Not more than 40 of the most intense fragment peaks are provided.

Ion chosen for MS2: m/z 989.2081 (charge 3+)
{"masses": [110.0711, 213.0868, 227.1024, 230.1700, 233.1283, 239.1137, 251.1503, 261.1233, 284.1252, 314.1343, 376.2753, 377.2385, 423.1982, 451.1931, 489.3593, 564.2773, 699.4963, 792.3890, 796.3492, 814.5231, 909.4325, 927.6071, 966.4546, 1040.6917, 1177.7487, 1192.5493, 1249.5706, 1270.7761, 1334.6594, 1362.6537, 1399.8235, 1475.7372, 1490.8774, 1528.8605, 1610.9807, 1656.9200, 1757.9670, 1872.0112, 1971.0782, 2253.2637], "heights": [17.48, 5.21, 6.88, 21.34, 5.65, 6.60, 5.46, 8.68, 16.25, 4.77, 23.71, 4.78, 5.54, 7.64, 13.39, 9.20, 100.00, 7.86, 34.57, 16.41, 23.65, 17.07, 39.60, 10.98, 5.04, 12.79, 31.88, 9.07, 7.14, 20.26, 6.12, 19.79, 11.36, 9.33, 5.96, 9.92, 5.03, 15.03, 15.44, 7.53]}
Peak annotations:
376.2753 → y1
489.3593 → y2
699.4963 → y4
814.5231 → y5
927.6071 → y6
1040.6917 → y7
1177.7487 → y8
1490.8774 → y11
377.2385 → b1
796.3492 → b5
909.4325 → b6
966.4546 → b7
1192.5493 → b9
1249.5706 → b10
1362.6537 → b11
1475.7372 → b12
1334.6594 → a11
213.0868 → int. PD
227.1024 → int. PE
239.1137 → int. TH
251.1503 → int. HL
284.1252 → int. GPE
314.1343 → int. PDT
451.1931 → int. PDTH
564.2773 → int. PDTHL
110.0711 → imm. H
230.1700 → whole tag
Candidates:
- (+229.16)-FC(+57.02)SGDLGPEGILPDTHLLDPLLK(+229.16), probability 99%
Monoisotopic mass: 2964.6036 Da; Precursor error: -0.4 ppm; Intensity explained: 82%; Protein's organism: Homo sapiens

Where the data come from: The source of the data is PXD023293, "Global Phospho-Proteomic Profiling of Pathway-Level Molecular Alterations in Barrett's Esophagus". The sample originates from Homo sapiens. Sample conditions: material: esophageal biopsy; multiplexed: Barrett's esophagus, paired adjacent normal and non-Barrett's control biopsies. The proteins underwent trypsin digestion. Acquired on Q Exactive HF-X. Fragments with a clear isotope pattern were recalculated as singly charged ions.